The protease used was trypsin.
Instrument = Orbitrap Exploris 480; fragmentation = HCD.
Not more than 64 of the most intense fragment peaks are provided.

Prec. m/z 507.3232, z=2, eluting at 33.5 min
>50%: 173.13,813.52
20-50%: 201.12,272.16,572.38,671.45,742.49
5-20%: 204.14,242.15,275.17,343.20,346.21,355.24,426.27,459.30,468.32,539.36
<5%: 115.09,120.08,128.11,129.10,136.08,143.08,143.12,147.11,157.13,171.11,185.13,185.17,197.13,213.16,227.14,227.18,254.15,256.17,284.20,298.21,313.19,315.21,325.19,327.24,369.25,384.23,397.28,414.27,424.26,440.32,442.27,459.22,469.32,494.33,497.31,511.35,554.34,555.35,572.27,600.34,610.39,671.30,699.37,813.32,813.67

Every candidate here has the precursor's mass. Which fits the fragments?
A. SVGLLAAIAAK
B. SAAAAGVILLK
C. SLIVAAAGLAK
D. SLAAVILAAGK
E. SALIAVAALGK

D, that is, SLAAVILAAGK. The b and y ion matches total 2 for A, 1 for B, 5 for C, 14 for D and 7 for E.

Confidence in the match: 99%
Identified fragments:
  147.11 y1 +K
  204.14 y2 +G
  275.17 y3 +A
  346.21 y4 +A
  459.30 y5 +L
  572.38 y6 +I
  671.45 y7 +V
  742.49 y8 +A
  813.52 y9 +A
  201.12 b2 +SL
  272.16 b3 +A
  343.20 b4 +A
  442.27 b5 +V
  555.35 b6 +I
  129.10 y1-H2O
  254.15 b3-H2O
  325.19 b4-H2O
  424.26 b5-H2O
  173.13 a2
  315.21 a4
  414.27 a5
  115.09 internal AA-CO
  143.08 internal AA
  143.12 internal AV-CO
  157.13 internal LA-CO
  171.11 internal AV
  185.13 internal LA
  185.17 internal VI-CO
  213.16 internal VI
  227.18 internal IL
  242.15 internal AAV
  256.17 internal LAA
  284.20 internal AVI
  298.21 internal ILA
  313.19 internal LAAG
  355.24 internal LAAV
  397.28 internal AVIL